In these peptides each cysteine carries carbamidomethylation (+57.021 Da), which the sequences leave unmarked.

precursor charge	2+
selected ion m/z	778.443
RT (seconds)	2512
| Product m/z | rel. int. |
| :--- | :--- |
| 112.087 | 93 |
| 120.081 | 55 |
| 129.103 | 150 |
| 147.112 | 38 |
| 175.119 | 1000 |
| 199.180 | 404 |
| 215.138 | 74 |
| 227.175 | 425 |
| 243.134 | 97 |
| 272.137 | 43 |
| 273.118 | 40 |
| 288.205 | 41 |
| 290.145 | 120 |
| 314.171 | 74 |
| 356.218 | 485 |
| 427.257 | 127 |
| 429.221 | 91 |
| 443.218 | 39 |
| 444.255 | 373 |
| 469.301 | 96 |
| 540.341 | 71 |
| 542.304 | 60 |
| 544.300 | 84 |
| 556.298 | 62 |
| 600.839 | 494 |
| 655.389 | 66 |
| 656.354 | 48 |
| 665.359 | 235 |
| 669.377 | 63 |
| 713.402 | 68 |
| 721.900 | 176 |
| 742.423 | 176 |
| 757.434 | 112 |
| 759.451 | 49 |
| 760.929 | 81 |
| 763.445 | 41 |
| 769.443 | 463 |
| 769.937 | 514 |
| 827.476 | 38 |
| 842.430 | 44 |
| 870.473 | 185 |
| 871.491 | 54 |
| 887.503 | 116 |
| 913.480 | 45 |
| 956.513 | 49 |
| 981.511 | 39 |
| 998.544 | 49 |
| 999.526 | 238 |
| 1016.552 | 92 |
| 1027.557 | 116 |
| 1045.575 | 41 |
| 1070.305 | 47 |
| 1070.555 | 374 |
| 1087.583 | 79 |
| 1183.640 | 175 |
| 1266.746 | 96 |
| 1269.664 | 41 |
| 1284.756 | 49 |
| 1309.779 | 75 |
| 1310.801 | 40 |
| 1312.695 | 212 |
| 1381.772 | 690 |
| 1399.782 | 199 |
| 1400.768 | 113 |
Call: LLELAEQSLLRDR
Estimated probability: 99%
Could also be: nothing close
Mods: none
Chemical formula: C67H118N20O22
Theoretical neutral mass: 1554.8730 Da
Explained intensity: 83%
Fragment matches: 112.087 (immonium R-NH3) | 175.119 (y1) | 199.180 (a2) | 215.138 (int. LE-CO) | 227.175 (b2) | 243.134 (int. LE) | 272.137 (y2-H2O) | 273.118 (y2-NH3) | 290.145 (y2) | 314.171 (int. ELA) | 356.218 (b3) | 427.257 (int. LELA) | 429.221 (y3-NH3) | 444.255 (y7^2) | 469.301 (b4) | 540.341 (b5) | 542.304 (y4-NH3) | 544.300 (y9^2) | 600.839 (y10^2) | 655.389 (y5-NH3) | 656.354 (y11-H2O^2) | 665.359 (y11^2) | 669.377 (b6) | 721.900 (y12^2) | 742.423 (y6-NH3) | 759.451 (y6) | 769.443 (p-H2O^2) | 769.937 (p-NH3^2) | 870.473 (y7-NH3) | 887.503 (y7) | 998.544 (y8-H2O) | 999.526 (y8-NH3) | 1016.552 (y8) | 1070.555 (y9-NH3) | 1087.583 (y9) | 1183.640 (y10-NH3) | 1266.746 (b11) | 1312.695 (y11-NH3) | 1381.772 (b12)

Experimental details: Method used for fragmentation: HCD. The sample consists of synthetic peptides.